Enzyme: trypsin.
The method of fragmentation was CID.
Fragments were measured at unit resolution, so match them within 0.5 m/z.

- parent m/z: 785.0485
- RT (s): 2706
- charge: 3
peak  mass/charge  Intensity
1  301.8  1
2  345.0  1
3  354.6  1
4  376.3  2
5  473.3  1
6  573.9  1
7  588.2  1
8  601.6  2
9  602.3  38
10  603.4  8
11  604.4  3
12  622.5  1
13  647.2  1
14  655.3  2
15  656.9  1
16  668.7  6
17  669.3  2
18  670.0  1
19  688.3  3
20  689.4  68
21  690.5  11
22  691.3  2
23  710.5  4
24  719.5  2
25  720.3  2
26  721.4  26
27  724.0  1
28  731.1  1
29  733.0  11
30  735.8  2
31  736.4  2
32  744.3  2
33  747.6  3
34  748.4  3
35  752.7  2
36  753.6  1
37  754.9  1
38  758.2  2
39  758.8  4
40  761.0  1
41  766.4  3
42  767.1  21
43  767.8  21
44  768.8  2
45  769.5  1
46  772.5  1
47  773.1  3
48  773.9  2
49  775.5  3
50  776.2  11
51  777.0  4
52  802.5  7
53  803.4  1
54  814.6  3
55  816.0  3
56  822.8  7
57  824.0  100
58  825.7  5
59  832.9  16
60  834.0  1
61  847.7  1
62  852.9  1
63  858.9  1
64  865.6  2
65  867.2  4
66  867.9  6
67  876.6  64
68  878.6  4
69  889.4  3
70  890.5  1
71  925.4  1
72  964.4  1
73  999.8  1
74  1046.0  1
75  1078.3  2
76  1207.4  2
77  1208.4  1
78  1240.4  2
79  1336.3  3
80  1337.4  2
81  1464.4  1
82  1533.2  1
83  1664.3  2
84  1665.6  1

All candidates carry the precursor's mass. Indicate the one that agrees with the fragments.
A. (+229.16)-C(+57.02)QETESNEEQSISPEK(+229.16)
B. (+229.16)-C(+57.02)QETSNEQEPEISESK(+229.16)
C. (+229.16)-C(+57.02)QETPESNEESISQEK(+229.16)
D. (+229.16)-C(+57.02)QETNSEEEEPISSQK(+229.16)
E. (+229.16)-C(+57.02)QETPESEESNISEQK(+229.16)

It's A: (+229.16)-C(+57.02)QETESNEEQSISPEK(+229.16). b and y ion matches: 16 for A, 6 for B, 8 for C, 8 for D and 8 for E.

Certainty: 0.99
Interpreted peaks: 602.3 is y3; 689.4 is y4; 802.5 is y5; 889.4 is y6; 1336.3 is b9; 668.7 is b9++; 733.0 is b10++; 776.2 is b11++; 832.9 is b12++; 876.6 is b13++; 767.1 is b11-H2O++; 824.0 is b12-H2O++; 603.4 is y3 13C; 690.5 is y4 13C; 803.4 is y5 13C; 890.5 is y6 13C; 1337.4 is b9 13C